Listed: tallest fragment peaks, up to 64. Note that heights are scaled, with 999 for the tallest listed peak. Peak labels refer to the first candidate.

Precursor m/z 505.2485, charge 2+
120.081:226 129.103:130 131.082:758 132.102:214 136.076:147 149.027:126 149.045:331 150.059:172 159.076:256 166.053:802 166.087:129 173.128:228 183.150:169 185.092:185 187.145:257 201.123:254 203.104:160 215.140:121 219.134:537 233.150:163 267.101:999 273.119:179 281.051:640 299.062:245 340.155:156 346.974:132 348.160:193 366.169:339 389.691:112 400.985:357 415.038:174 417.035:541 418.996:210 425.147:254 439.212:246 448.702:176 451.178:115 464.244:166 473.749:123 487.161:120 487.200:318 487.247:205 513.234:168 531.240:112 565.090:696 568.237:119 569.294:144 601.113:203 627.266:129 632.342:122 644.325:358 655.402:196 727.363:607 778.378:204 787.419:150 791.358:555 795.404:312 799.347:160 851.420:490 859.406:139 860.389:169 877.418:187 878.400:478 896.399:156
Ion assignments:
131.08: a2
132.10: y1
159.08: b2
201.12: y2-H2O
219.13: y2
348.16: y3-H2O
366.17: y3
513.23: b5-H2O
531.24: b5
644.33: b6
727.36: b7-CH4SO
787.42: y7-CH4SO
791.36: b7
851.42: y7
860.39: b8-H2O
878.40: b8
Putative peptide: SADKEIM[+15.9949]SL 0.99
Mods: oxidation on M7; Calculated monoisotopic mass: 1008.4798 Da; Precursor error: +2.7 ppm; Matched intensity: 33%; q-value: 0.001; From protein: E3 ubiquitin-protein ligase TRAIP (TRAIP, Q9BWF2); Taxon: Homo sapiens

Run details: The biological material was derived from Homo sapiens. Recorded for this sample: material: primary tumor tissue (rectum); clinical group: rectum adenocarcinoma; extract: HLA class I peptides (W6/32 immunoprecipitation). The peptides were measured without protease digestion. MS used: Orbitrap Ascend.